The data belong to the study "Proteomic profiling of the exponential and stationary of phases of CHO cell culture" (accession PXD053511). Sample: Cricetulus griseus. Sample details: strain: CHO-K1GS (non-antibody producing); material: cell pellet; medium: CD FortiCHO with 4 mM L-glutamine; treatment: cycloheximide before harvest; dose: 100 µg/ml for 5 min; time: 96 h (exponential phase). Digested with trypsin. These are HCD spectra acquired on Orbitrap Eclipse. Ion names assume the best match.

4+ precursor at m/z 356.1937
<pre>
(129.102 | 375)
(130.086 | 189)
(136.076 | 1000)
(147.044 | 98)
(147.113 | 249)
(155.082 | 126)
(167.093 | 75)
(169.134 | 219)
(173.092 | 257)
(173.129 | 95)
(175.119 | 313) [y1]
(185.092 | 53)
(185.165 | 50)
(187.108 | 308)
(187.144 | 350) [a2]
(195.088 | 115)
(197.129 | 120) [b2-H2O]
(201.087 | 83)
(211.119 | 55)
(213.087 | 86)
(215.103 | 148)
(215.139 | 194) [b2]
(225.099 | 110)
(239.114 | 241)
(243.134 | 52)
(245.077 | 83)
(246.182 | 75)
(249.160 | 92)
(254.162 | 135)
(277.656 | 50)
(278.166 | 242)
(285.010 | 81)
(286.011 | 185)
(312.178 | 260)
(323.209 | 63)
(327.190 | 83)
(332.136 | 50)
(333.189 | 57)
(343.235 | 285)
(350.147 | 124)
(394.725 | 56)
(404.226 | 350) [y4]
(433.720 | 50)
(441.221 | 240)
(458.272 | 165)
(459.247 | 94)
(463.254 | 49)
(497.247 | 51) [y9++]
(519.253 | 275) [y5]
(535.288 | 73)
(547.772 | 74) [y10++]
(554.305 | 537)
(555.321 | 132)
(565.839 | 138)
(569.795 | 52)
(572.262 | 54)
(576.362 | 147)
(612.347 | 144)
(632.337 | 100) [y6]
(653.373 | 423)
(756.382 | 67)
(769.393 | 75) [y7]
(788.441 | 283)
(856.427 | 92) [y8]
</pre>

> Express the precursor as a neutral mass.
Multiplying (m/z − 1.00728) by 4 gives a neutral mass of 1420.746 Da.

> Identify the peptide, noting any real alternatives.
LTLTHSHIN(+0.98)GATR
Conf.: 0.99
Could also be: n/a

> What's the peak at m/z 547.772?
The ion at m/z 547.772 is y10++, corresponding to the last 10 residues (THSHINGATR), charge 2+.